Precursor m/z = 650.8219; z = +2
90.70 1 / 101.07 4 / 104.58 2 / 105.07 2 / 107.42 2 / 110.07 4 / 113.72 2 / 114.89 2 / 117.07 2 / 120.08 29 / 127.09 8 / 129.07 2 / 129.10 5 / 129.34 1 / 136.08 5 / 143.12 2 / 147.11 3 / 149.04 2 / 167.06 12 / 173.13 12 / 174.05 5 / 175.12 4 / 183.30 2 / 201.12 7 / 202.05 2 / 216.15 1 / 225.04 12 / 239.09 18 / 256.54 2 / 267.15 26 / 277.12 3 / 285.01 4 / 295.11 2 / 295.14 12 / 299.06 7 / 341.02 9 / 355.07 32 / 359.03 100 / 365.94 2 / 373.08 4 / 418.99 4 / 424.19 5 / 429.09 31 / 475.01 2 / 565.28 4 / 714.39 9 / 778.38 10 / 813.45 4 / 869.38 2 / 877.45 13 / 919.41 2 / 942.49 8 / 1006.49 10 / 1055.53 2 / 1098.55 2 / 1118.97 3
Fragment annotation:
* 175.12 = y1 +R
* 565.28 = y5
* 778.38 = y7 +NV
* 877.45 = y8 +V
* 1006.49 = y9 +E
* 295.14 = b2 +FF
* 424.19 = b3 +E
* 714.39 = y7-64
* 813.45 = y8-64
* 267.15 = a2
* 120.08 = immonium F
Candidates, best first:
1) FFEVNVM[+15.9949]SGVR (99%)
Chemical formula: C58H89N15O17S | Precursor error: +0.8 ppm | Matched intensity: 27% | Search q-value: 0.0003 | Precursor neutral mass: 1299.629 Da

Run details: The sample is from Pseudomonas aeruginosa BWHPSA046. Sample conditions: strain: PAO1; material: total cell lysate; extract: streptavidin enrichment of desthiobiotin-clicked proteins. Digestion protease: trypsin. Instrument | Q Exactive Plus. Fragment peaks have been charge-reduced to 1+ wherever their charge could be determined.